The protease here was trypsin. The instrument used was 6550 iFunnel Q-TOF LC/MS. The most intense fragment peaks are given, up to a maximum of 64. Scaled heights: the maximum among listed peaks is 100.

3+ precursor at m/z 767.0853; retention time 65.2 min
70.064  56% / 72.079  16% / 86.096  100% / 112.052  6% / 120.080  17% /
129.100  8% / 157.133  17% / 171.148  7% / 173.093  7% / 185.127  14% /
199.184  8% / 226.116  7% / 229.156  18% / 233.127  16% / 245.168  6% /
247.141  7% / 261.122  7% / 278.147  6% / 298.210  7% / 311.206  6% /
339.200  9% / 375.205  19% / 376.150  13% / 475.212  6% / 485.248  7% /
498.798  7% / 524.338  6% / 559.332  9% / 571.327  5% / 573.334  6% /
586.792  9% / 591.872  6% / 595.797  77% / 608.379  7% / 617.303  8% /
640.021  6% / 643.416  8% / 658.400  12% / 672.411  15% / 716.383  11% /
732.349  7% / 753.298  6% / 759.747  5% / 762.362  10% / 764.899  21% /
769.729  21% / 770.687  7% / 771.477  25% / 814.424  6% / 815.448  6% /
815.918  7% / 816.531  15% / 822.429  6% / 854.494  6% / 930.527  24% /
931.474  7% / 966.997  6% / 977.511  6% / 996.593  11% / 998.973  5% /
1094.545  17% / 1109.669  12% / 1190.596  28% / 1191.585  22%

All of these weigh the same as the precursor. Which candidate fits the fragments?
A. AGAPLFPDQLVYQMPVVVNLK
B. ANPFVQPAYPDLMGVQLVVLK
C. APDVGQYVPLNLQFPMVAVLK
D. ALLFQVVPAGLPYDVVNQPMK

D = ALLFQVVPAGLPYDVVNQPMK. Count the b and y ions that match: 0 for A, 0 for B, 2 for C and 15 for D.

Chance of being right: 99%
What each peak is:
- L/I immonium, 86.096
- y10^2+, 595.797
- P immonium, 70.064
- y10, 1190.596
- b7, 771.477
- y14^2+, 764.899
- y3, 375.205
- F immonium, 120.080
- a2, 157.133
- V immonium, 72.079
- b6, 672.411
- b2, 185.127
- internal PYD, 376.150
- b11, 1109.669
- y6, 716.383
- b10, 996.593
- internal PAGL, 339.200
- y10-18^2+, 586.792
- y5, 617.303
- internal QP, 226.116
- b3, 298.210
- y2-17, 261.122
- b5, 573.334
- y15^2+, 814.424
- y7, 815.448